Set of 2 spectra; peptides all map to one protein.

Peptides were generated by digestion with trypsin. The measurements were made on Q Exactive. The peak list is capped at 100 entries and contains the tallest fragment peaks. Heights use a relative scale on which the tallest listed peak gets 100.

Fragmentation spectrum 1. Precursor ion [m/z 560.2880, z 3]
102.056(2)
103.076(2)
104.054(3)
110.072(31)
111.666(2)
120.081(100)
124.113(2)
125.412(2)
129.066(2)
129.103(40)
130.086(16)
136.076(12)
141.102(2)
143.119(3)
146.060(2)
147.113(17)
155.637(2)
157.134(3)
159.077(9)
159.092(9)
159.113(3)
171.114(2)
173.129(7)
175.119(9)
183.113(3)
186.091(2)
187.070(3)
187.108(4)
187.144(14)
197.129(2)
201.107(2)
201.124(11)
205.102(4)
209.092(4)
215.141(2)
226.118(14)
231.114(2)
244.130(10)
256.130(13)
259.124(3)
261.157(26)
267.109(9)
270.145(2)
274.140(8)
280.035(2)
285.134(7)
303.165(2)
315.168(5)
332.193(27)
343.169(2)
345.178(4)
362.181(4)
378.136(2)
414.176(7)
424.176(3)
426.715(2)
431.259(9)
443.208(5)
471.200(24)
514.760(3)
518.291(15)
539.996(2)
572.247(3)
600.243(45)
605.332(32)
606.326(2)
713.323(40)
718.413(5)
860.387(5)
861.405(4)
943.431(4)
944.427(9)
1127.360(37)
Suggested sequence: DAFHELFTLSSVANK, probability 99%
What each peak is: 147.113 = y1, 261.157 = y2, 332.193 = y3, 431.259 = y4, 518.291 = y5, 605.332 = y6, 303.165 = y6++, 718.413 = y7, 187.070 = b2, 471.200 = b4, 600.243 = b5, 713.323 = b6, 860.387 = b7, 129.103 = y1-H2O, 130.086 = y1-NH3, 244.130 = y2-NH3, 315.168 = y3-NH3, 943.431 = b8-H2O, 159.077 = a2, 572.247 = a5, 143.119 = VA-CO internal, 159.113 = SV-CO internal, 171.114 = VA internal, 173.129 = LS-CO internal, 183.113 = LS-H2O internal, 187.108 = SV internal, 187.144 = TL-CO internal, 197.129 = TL-H2O internal, 201.124 = LS internal, 215.141 = TL internal, 256.130 = SSV-H2O internal, 267.109 = HE internal, 274.140 = SSV internal, 285.134 = FH internal, 345.178 = SSVA internal, 414.176 = FHE internal, 102.056 = imm. E, 110.072 = imm. H, 120.081 = imm. F

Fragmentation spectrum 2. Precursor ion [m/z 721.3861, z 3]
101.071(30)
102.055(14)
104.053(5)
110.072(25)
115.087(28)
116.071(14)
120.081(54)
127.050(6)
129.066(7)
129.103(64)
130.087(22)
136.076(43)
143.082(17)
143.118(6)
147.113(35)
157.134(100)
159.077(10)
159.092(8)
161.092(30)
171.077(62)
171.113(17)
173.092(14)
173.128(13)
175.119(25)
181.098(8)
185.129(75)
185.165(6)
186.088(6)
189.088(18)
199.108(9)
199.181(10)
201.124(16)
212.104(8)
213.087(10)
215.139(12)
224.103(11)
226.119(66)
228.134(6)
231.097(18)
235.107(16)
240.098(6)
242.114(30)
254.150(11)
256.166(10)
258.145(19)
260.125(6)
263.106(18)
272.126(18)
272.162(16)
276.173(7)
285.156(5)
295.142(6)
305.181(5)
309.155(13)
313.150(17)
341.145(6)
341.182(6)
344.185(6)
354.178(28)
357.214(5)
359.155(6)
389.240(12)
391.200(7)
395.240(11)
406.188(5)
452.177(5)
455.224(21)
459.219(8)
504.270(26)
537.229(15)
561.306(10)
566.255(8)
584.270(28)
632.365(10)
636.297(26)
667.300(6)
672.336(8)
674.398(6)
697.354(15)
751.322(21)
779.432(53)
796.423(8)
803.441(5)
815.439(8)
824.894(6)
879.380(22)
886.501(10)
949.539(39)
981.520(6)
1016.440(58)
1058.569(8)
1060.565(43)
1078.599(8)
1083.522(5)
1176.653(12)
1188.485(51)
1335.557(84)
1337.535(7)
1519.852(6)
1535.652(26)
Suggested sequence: TSTPQQTEIVQGIFKDIEK, probability 99%
What each peak is: 147.113 = y1, 389.240 = y3, 504.270 = y4, 632.365 = y5, 779.432 = y6, 949.539 = y8, 1519.852 = y13, 189.088 = b2, 129.103 = y1-H2O, 130.087 = y1-NH3, 258.145 = y2-H2O, 1060.565 = y9-NH3, 171.077 = b2-H2O, 272.126 = b3-H2O, 161.092 = a2, 285.156 = VQG internal, 341.145 = QTE-H2O internal, 344.185 = TEI internal, 354.178 = PQQ internal, 357.214 = KDI internal, 359.155 = QTE internal, 391.200 = FKD internal, 455.224 = TPQQ internal, 584.270 = PQQTE internal, 697.354 = PQQTEI internal, 101.071 = imm. Q, 102.055 = imm. E, 120.081 = imm. F

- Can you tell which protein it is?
  Methionine--tRNA ligase (metG, A0AA87NRE7, Treponema medium).

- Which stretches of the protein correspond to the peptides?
  TSTPQQTEIVQGIFKDIEK (94-112), DAFHELFTLSSVANK (452-466).

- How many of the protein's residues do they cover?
  The sequence coverage is 34 of 805 residues, equal to 4%.